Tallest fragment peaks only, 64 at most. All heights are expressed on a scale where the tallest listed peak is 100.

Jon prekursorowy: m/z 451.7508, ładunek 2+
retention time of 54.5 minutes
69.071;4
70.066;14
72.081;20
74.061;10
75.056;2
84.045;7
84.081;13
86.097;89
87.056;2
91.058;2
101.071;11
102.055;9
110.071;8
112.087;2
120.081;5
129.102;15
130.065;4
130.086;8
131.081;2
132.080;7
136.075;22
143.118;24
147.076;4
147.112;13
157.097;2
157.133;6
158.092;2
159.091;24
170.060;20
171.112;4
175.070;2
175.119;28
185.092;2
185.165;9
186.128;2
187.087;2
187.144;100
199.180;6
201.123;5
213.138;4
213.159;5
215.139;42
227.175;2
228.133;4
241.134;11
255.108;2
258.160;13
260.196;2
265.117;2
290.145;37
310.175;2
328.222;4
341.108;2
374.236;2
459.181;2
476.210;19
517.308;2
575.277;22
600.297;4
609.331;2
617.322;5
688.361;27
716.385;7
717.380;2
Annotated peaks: 175.119 y1, 290.145 y2, 476.210 y4, 575.277 y5, 688.361 y6, 215.139 b2, 328.222 b3, 158.092 y1-NH3, 459.181 y4-NH3, 74.061 a1, 187.144 a2, 143.118 internal VA-CO, 171.112 internal VA, 185.165 internal IV-CO, 199.180 internal LI-CO, 213.159 internal IV, 227.175 internal LI, 72.081 immonium V, 86.097 immonium L/I, 112.087 immonium R-NH3
Possible identities:
1. TLIVADDR: 0.99
Mods: none
Monoisotopic mass: 901.4869 Da
Error: +0.2 ppm
Explained intensity: 62%
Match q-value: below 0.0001
Stretches of unproven order: T1-L2, A5-D6

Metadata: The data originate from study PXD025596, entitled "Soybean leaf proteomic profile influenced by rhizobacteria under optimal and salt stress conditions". The biological source of the sample is Glycine max. Conditions of this sample: material: leaf; setting: growth chamber, vermiculite; time: 28 days after planting. Protein cleavage by trypsin. The measurements were made on Q Exactive HF.